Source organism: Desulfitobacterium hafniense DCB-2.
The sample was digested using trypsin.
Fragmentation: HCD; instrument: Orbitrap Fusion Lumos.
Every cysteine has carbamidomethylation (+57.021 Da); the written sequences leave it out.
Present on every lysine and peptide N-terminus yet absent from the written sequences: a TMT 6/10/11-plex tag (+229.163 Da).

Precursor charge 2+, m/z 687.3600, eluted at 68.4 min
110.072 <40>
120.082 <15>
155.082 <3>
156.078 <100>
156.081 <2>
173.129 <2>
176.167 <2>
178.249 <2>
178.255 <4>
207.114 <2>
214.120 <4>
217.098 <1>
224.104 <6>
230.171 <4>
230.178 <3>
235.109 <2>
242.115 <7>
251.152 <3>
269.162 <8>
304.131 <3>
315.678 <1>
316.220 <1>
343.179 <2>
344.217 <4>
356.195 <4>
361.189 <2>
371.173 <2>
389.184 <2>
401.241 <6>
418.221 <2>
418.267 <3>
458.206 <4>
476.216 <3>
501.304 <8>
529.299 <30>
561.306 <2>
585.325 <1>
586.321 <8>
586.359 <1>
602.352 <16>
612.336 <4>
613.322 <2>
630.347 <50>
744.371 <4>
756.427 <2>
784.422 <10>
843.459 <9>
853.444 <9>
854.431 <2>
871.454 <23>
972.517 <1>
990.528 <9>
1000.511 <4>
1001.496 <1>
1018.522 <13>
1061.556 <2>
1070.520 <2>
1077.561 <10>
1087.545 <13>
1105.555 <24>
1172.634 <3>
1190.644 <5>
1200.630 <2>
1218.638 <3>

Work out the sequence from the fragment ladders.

The precursor appears at m/z 687.3600 with charge 2+; its neutral mass is 1372.705 Da.

Here is the y series, read from the C-terminus and starting from water plus a proton (19.018):
y1 156.078: +137.060 = H
y2 269.162: +113.084 = L/I
y3 356.195: +87.033 = S
y? 744.371: +388.176 = a gap, left open
Between the last y ion and the whole peptide (MH+): 629.34 = a gap, left open

b-ion ladder, read starting at the N-terminus, from a single proton (1.007):
b1 344.217: +343.210 = N with the terminal +229.16
b2 401.241: +57.024 = G
b3 529.299: +128.058 = Q
b4 630.347: +101.048 = T
b6 784.422: +154.075 = tentatively G + P, order unknown
b7 871.454: +87.032 = S
b8 1018.522: +147.068 = F
b9 1105.555: +87.033 = S
b10 1218.638: +113.083 = L/I
Going from the last b ion to the whole peptide (MH+ minus water): 137.06 = H

Putting the steps together: NGQT[154.075 Da]SFSLH. This is not a full sequence. Leu and Ile weigh the same, so both are written L.

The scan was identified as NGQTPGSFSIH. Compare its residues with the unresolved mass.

PG accounts for the 154.075 gap (calc. 154.074).
The whole peptide comes to 1372.694 Da, against 1372.705 measured.

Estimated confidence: 0.99
Peak assignments: 156.08 is y1 | 269.16 is y2 | 356.20 is y3 | 744.37 is y7 | 344.22 is b1 | 401.24 is b2 | 529.30 is b3 | 630.35 is b4 | 784.42 is b6 | 871.45 is b7 | 1018.52 is b8 | 1105.56 is b9 | 1218.64 is b10 | 251.15 is y2-H2O | 612.34 is b4-H2O | 613.32 is b4-NH3 | 853.44 is b7-H2O | 854.43 is b7-NH3 | 1000.51 is b8-H2O | 1001.50 is b8-NH3 | 1087.55 is b9-H2O | 1200.63 is b10-H2O | 316.22 is a1 | 501.30 is a3 | 602.35 is a4 | 756.43 is a6 | 843.46 is a7 | 990.53 is a8 | 1077.56 is a9 | 1190.64 is a10 | 155.08 is internal-PG | 207.11 is internal-SF-CO | 217.10 is internal-SF-H2O | 224.10 is internal-PGS-H2O | 235.11 is internal-SF | 242.12 is internal-PGS | 389.18 is internal-PGSF | 476.22 is internal-PGSFS | 110.07 is immonium H | 120.08 is immonium F | 230.17 is tag ion